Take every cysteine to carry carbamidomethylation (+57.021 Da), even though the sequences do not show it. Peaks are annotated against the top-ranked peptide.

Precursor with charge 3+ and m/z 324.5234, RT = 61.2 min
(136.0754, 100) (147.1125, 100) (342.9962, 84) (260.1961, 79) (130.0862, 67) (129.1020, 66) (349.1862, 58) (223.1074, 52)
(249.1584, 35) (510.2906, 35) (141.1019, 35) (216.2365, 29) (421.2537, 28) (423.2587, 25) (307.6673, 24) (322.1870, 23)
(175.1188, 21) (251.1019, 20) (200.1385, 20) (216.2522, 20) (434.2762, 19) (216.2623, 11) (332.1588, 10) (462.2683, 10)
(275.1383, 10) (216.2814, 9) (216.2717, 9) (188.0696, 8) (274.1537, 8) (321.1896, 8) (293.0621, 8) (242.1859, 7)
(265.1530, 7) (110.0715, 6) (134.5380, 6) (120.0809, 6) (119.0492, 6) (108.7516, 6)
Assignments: 147.1125 [y1]; 260.1961 [y2]; 423.2587 [y3]; 510.2906 [y4]; 349.1862 [b3]; 462.2683 [b4]; 129.1020 [y1-18]; 130.0862 [y1-17]; 242.1859 [y2-18]; 274.1537 [b2-18]; 275.1383 [b2-17]; 332.1588 [b3-17]; 321.1896 [a3]; 434.2762 [a4]; 223.1074 [int SY-28]; 251.1019 [int SY]; 136.0754 [imm. Y]
Top candidate: KYGLSYIK 99%
Chemical formula: C47H74N10O12
Mass error: -0.4 ppm
Intensity explained: 63%
Backbone bonds with an ion: 5 of 7
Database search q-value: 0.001
Protein match: Succinate--CoA ligase [ADP-forming] subunit beta (sucC, B9L5I6)
Location: 247-254
Precursor neutral mass: 970.548 Da
Stretches of unproven order: K1-G3

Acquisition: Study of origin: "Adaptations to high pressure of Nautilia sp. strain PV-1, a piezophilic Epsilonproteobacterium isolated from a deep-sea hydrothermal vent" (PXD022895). The analysed material came from Nautilia sp. PV-1. Conditions of this sample: strain: PV-1; material: cells; genome: NZ_CP026530. The digestion used trypsin. Source instrument: Q Exactive HF.